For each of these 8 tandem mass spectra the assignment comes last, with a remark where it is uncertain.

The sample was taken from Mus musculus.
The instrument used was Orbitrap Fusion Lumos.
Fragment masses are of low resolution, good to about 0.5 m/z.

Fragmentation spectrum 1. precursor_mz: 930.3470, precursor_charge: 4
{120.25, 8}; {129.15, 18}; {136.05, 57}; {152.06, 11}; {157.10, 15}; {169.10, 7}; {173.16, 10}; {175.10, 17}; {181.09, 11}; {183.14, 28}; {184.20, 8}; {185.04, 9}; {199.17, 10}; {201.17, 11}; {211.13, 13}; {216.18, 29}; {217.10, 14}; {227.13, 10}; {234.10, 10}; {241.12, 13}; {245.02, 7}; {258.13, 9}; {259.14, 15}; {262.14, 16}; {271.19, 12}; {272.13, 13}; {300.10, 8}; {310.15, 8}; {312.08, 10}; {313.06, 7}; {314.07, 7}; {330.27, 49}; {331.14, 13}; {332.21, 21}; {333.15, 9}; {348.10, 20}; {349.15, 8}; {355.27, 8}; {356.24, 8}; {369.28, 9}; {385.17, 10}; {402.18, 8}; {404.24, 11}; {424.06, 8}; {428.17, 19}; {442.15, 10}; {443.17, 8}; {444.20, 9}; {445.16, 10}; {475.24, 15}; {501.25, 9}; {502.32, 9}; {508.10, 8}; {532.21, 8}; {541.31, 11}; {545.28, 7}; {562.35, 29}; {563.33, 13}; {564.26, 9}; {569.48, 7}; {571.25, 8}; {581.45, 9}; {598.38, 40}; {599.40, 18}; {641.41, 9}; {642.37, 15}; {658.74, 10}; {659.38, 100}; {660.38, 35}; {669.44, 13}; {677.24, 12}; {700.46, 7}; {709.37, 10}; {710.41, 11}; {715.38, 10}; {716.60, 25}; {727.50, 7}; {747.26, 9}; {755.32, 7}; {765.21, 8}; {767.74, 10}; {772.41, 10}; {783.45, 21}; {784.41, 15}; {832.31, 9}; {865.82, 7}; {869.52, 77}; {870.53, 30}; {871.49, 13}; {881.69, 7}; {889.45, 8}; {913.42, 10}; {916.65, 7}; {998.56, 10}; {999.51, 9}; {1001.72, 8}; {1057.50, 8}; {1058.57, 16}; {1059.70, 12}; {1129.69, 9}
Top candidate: none found

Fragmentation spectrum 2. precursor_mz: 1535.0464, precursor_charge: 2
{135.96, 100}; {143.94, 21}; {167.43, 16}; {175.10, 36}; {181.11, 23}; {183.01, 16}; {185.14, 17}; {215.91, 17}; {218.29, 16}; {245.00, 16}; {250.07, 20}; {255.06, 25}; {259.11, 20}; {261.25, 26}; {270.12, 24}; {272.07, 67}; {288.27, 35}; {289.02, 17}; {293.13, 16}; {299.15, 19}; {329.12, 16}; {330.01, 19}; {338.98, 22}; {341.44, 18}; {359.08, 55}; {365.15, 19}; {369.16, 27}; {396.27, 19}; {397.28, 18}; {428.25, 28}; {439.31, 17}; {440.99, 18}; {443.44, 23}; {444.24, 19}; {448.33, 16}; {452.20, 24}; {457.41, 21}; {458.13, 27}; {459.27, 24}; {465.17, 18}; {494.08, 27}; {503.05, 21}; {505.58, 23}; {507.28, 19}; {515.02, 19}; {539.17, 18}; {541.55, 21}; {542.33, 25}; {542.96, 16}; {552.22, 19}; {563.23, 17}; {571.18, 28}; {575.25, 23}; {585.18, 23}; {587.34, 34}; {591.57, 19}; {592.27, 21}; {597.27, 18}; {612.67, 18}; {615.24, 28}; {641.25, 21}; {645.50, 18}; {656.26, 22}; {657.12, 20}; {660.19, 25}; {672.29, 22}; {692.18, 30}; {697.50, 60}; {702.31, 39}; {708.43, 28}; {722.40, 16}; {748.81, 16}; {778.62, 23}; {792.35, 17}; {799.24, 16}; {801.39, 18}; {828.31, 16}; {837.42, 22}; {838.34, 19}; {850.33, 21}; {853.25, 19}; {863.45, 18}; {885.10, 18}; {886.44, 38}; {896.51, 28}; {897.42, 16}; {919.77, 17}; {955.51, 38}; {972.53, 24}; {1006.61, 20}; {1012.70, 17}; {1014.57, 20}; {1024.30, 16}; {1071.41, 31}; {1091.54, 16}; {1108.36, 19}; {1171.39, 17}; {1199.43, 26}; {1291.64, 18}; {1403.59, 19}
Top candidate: none found

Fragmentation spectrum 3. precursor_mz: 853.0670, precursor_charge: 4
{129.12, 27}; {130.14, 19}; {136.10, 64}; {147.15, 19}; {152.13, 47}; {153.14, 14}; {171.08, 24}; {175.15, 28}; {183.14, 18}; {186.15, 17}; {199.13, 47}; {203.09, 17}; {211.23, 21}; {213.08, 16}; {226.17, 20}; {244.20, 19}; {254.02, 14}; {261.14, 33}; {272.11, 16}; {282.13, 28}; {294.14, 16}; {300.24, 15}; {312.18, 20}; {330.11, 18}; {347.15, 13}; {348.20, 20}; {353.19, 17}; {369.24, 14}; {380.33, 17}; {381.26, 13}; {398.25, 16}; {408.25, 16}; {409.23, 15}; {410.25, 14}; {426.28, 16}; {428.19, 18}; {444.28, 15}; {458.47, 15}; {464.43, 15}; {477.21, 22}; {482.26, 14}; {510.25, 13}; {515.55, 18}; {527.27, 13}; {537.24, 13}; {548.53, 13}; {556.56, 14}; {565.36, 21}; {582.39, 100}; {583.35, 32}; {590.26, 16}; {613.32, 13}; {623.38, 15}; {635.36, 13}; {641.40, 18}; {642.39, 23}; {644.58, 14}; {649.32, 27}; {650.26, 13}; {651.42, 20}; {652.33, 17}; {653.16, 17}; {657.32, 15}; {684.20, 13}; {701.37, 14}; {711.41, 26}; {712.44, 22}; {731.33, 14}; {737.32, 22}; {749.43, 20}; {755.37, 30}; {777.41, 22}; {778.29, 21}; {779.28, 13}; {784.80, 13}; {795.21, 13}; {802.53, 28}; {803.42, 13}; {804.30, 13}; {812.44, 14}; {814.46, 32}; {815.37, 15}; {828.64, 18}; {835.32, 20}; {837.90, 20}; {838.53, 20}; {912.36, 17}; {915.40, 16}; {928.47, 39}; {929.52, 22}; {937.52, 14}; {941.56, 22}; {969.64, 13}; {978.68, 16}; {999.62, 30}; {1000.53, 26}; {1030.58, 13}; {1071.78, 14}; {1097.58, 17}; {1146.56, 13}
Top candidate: TPTPLMANDS(ph)TETS(ph)EAGEEEEDHEGDSENK, probability 20%; alternatively TPTPLMANDSTET(ph)S(ph)EAGEEEEDHEGDSENK, probability 15%; alternatively TPTPLMANDS(ph)TET(ph)SEAGEEEEDHEGDSENK, probability 15%; alternatively TPTPLMANDST(ph)ETS(ph)EAGEEEEDHEGDSENK, probability 15%
Localization is not certain.
Matched peaks for the first candidate: {"199.13": "b2", "261.14": "y2", "282.13": "b3-18", "649.32": "y6", "129.12": "y1-18", "477.21": "y4", "941.56": "b9", "837.90": "y15^2", "147.15": "y1", "244.20": "y2-17", "641.40": "b6", "915.40": "y8", "623.38": "b6-18", "300.24": "b3", "369.24": "a4", "510.25": "b5", "650.26": "y6+i"}

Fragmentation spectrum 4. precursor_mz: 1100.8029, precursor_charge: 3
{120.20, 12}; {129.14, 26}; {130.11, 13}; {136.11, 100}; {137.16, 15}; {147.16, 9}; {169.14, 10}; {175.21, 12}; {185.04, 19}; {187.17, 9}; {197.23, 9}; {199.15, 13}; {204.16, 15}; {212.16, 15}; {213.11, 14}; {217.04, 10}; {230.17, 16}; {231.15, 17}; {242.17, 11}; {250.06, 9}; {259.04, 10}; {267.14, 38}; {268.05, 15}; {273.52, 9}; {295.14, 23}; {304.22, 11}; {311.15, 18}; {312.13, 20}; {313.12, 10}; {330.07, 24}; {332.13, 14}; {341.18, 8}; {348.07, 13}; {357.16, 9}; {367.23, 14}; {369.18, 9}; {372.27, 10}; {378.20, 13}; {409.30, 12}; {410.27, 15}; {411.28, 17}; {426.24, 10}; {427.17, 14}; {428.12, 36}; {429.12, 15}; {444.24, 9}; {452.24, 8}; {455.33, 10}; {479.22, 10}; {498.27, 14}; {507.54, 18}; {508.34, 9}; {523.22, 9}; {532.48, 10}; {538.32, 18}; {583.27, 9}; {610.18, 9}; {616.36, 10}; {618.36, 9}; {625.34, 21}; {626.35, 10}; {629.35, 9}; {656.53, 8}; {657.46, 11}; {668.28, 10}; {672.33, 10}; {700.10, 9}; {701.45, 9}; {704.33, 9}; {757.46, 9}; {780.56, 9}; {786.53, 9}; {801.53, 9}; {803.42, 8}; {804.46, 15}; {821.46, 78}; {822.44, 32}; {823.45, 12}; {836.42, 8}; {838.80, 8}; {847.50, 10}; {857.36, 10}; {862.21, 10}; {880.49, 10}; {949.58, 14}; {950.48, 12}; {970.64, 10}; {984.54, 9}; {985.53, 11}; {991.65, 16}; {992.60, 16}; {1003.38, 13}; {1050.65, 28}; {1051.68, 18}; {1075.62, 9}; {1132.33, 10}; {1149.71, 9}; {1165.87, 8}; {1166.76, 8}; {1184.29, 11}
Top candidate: unassigned

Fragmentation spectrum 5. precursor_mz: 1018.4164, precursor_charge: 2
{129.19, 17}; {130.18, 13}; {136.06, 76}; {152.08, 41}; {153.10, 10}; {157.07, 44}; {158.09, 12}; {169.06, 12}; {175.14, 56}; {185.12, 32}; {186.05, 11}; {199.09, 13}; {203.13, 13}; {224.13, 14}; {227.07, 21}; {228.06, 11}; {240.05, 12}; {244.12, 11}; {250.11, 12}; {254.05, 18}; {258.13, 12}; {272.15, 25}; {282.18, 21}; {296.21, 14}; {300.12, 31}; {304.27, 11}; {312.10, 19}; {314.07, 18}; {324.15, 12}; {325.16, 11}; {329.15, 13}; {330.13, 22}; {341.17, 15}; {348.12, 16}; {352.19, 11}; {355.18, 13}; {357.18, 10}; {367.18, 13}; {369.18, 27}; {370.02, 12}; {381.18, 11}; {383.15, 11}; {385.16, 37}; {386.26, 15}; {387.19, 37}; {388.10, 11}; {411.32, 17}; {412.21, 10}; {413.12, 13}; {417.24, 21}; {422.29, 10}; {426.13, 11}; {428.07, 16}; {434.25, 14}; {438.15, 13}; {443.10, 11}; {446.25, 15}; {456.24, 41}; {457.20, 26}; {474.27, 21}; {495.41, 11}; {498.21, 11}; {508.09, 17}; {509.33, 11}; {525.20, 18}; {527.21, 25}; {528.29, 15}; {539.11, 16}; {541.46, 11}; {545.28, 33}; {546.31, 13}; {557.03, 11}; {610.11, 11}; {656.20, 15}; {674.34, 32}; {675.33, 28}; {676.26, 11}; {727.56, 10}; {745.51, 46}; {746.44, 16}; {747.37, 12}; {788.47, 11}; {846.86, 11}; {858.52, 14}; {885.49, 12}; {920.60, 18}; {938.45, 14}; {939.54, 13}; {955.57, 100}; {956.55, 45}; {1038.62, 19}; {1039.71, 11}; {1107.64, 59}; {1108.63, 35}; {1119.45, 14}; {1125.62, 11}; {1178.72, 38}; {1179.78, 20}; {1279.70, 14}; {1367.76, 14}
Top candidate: SPSDSST(ph)AST(ph)PIAEQIER, probability 45%; alternatively SPSDSS(ph)TAST(ph)PIAEQIER, probability 30%; alternatively SPSDSSTAS(ph)T(ph)PIAEQIER, probability 10%
Localization is not certain.
Matched peaks for the first candidate: {"955.57": "y8", "175.14": "y1", "745.51": "y6", "956.55": "y8+i", "157.07": "a2", "456.24": "b5-18", "387.19": "b4", "545.28": "y4", "185.12": "b2", "674.34": "y5", "369.18": "b4-18", "272.15": "b3", "474.27": "b5", "417.24": "y3", "1038.62": "y9-98", "254.05": "b3-18", "746.44": "y6+i", "446.25": "a5", "858.52": "y7", "546.31": "y4+i", "1125.62": "y10-98", "244.12": "a3", "388.10": "b4+i", "1039.71": "y9-98+i", "304.27": "y2"}

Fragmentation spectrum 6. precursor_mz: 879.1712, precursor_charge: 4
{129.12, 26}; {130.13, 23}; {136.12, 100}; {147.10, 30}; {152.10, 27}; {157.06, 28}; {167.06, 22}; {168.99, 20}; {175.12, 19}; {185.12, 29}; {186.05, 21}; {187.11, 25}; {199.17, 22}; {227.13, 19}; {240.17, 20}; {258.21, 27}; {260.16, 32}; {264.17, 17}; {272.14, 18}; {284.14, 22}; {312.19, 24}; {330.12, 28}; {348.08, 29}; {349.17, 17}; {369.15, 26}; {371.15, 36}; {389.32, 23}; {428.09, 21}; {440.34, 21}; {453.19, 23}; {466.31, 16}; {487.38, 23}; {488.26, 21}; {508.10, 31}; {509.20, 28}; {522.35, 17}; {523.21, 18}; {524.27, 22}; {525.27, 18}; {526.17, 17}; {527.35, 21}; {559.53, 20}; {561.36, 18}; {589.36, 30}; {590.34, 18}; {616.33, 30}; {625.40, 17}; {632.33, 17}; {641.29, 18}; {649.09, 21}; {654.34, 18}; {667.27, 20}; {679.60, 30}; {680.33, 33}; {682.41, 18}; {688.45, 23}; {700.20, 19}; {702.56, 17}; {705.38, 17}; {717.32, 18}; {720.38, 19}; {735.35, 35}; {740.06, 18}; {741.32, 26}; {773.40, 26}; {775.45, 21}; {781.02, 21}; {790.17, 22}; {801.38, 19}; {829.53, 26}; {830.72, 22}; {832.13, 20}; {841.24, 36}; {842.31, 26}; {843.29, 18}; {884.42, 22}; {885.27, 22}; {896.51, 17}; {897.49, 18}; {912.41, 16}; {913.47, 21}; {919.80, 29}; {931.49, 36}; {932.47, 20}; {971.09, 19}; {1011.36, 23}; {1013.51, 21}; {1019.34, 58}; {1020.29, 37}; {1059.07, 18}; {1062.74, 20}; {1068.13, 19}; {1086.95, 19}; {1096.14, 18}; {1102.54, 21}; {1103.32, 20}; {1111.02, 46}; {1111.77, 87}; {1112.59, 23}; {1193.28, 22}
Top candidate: no reliable match

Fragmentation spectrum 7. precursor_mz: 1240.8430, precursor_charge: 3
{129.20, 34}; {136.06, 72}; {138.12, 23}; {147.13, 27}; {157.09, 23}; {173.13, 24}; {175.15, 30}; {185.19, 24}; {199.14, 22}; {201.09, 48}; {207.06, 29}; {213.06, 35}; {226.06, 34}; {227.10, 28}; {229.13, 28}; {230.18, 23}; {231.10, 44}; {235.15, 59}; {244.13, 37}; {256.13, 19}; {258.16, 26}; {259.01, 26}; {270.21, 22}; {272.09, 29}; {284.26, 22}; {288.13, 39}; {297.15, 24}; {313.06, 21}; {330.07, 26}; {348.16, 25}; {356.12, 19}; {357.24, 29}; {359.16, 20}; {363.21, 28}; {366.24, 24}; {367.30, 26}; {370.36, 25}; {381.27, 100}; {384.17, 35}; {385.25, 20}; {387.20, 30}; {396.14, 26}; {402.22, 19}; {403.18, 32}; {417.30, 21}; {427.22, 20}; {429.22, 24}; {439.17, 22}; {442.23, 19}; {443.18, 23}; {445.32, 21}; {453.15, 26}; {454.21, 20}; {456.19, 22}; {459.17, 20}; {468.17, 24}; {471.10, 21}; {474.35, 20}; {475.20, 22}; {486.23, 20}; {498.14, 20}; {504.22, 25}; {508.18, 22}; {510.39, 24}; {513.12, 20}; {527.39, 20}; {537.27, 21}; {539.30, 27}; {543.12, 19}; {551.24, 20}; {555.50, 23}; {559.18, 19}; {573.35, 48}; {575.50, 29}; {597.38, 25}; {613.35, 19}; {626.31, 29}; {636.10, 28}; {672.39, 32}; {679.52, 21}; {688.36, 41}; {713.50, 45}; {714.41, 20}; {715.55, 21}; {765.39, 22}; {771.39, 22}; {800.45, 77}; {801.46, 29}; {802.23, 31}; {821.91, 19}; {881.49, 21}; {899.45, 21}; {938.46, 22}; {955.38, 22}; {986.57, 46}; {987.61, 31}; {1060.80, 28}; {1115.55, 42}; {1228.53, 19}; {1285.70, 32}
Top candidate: unidentified

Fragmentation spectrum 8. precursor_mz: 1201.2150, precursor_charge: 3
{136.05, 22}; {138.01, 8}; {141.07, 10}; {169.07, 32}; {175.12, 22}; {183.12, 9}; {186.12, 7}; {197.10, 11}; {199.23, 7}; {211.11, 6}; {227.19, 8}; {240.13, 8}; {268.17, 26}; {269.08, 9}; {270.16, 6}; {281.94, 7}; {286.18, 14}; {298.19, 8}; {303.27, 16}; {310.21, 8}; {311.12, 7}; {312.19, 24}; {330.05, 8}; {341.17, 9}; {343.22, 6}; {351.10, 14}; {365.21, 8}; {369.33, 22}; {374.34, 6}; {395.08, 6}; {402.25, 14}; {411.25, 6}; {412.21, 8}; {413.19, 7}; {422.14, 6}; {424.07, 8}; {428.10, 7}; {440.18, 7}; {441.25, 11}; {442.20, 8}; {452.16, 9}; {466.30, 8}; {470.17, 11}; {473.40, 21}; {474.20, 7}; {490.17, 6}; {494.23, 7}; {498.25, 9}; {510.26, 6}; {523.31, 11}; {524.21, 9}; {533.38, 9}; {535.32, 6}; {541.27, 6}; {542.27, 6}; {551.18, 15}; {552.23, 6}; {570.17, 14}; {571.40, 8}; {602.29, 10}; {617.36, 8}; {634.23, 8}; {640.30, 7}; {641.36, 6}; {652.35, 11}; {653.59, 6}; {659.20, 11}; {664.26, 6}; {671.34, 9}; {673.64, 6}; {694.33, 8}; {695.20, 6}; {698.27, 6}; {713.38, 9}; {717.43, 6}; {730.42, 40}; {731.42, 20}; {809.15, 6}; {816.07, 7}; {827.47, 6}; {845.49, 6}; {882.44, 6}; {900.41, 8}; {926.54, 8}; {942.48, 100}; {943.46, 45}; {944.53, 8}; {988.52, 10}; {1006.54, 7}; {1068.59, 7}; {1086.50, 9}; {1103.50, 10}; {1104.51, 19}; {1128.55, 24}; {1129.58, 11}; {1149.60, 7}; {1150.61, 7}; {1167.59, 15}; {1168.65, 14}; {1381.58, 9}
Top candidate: no reliable match